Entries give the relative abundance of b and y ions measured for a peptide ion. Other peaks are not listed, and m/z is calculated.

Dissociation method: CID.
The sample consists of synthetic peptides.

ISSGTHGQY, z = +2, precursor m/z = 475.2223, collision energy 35
<peak mz="182.08" i="3940"/> <y1>
<peak mz="201.12" i="2524"/> <b2>
<peak mz="288.16" i="101"/> <b3>
<peak mz="292.15" i="303"/> <b6^2>
<peak mz="310.14" i="1616"/> <y2>
<peak mz="320.66" i="202"/> <b7^2>
<peak mz="331.65" i="101"/> <y6^2>
<peak mz="345.18" i="303"/> <b4>
<peak mz="367.16" i="1212"/> <y3>
<peak mz="375.16" i="4243"/> <y7^2>
<peak mz="384.69" i="10000"/> <b8^2>
<peak mz="418.68" i="606"/> <y8^2>
<peak mz="446.22" i="606"/> <b5>
<peak mz="504.22" i="404"/> <y4>
<peak mz="583.28" i="1212"/> <b6>
<peak mz="605.27" i="505"/> <y5>
<peak mz="640.30" i="1919"/> <b7>
<peak mz="662.29" i="1111"/> <y6>
<peak mz="749.32" i="7070"/> <y7>
<peak mz="768.36" i="6362"/> <b8>
<peak mz="836.35" i="2930"/> <y8>

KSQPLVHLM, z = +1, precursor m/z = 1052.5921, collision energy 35
<peak mz="400.20" i="600"/> <y3>
<peak mz="499.27" i="200"/> <y4>
<peak mz="554.33" i="300"/> <b5>
<peak mz="653.40" i="2800"/> <b6>
<peak mz="709.41" i="3899"/> <y6>
<peak mz="790.46" i="4399"/> <b7>
<peak mz="903.54" i="10000"/> <b8>
<peak mz="924.50" i="2000"/> <y8>

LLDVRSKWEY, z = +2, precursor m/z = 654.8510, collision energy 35
<peak mz="227.18" i="1000"/> <b2>
<peak mz="299.19" i="700"/> <b5^2>
<peak mz="311.12" i="600"/> <y2>
<peak mz="342.20" i="1200"/> <b3>
<peak mz="342.71" i="200"/> <b6^2>
<peak mz="406.75" i="200"/> <b7^2>
<peak mz="434.72" i="300"/> <y6^2>
<peak mz="441.27" i="600"/> <b4>
<peak mz="484.25" i="8398"/> <y7^2>
<peak mz="497.20" i="1000"/> <y3>
<peak mz="499.79" i="2200"/> <b8^2>
<peak mz="541.77" i="4199"/> <y8^2>
<peak mz="564.31" i="10000"/> <b9^2>
<peak mz="597.37" i="1500"/> <b5>
<peak mz="598.31" i="2000"/> <y9^2>
<peak mz="625.30" i="700"/> <y4>
<peak mz="684.40" i="500"/> <b6>
<peak mz="712.33" i="800"/> <y5>
<peak mz="812.50" i="5801"/> <b7>
<peak mz="868.43" i="1300"/> <y6>
<peak mz="967.50" i="1801"/> <y7>
<peak mz="998.58" i="2800"/> <b8>
<peak mz="1082.53" i="3201"/> <y8>
<peak mz="1127.62" i="500"/> <b9>
<peak mz="1195.61" i="100"/> <y9>